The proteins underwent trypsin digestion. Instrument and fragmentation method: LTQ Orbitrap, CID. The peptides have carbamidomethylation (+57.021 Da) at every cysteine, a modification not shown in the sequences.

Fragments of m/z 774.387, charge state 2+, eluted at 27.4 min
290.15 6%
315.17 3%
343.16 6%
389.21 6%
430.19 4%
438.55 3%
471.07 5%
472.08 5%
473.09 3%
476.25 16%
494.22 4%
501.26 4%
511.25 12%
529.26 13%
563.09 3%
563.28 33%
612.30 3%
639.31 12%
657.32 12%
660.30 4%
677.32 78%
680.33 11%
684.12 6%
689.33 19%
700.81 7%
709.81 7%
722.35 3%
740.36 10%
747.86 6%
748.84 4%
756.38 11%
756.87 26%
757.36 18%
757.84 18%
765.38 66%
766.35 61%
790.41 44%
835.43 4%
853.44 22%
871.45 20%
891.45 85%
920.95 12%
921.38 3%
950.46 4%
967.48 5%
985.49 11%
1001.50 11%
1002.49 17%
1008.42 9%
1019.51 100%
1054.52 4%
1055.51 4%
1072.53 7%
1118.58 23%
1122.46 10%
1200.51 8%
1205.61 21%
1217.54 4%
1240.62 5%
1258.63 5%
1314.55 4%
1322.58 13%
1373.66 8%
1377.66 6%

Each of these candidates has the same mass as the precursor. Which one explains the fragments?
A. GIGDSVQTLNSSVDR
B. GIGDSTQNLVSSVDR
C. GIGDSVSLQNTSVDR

The answer is GIGDSVQTLNSSVDR, option A. Match counts for b and y ions: 21 for A, 14 for B and 14 for C.

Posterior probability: 0.99
Matched peaks: y9 = 1019.51, y8 = 891.45, y6 = 677.32, p-18^2 = 765.38, y7 = 790.41, y5 = 563.28, y10 = 1118.58, b9-18 = 853.44, y11 = 1205.61, b9 = 871.45, y13^2 = 689.33, y9-17 = 1002.49, y4 = 476.25, b6 = 529.26, b7 = 657.32, b6-18 = 511.25, b7-18 = 639.31, y13-18^2 = 680.33, y9-18 = 1001.50, b10 = 985.49, b8-18 = 740.36, b14 = 1373.66, b11 = 1072.53, y2 = 290.15, y13 = 1377.66, b4 = 343.16, y3 = 389.21, b13 = 1258.63, b13-18 = 1240.62, b10-18 = 967.48, b11-17 = 1055.51, b11-18 = 1054.52, b5 = 430.19, a6 = 501.26, y6-17 = 660.30, a4 = 315.17